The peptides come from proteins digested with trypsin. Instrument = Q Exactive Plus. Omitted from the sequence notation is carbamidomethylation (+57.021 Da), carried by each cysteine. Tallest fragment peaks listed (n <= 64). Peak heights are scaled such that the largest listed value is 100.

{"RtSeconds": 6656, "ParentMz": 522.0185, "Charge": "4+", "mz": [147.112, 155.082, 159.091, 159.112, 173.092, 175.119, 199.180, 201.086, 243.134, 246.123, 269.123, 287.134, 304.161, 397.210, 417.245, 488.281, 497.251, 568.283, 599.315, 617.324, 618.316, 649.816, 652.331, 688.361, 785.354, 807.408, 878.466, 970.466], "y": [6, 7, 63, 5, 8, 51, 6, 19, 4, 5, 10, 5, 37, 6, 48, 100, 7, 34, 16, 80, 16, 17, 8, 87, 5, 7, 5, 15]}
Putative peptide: AAWGKIGGHGAEYVAEALER - 90%
Elemental formula: C93H141N27O28 | Calculated monoisotopic mass: 2084.0439 Da | Precursor mass error: +0.5 ppm | Intensity explained: 86% | Bond coverage: 9 of 19 | Residues the ladder does not order: A1-H9, G10-E12
Peak labels:
  175.119 y1
  304.161 y2
  417.245 y3
  488.281 y4
  617.324 y5
  688.361 y6
  878.466 b9
  568.283 b12++
  649.816 b13++
  287.134 y2-NH3
  599.315 y5-H2O
  497.251 b5-NH3
  173.092 int(AE-CO)
  201.086 int(AE)
  243.134 int(LE)
  159.091 imm W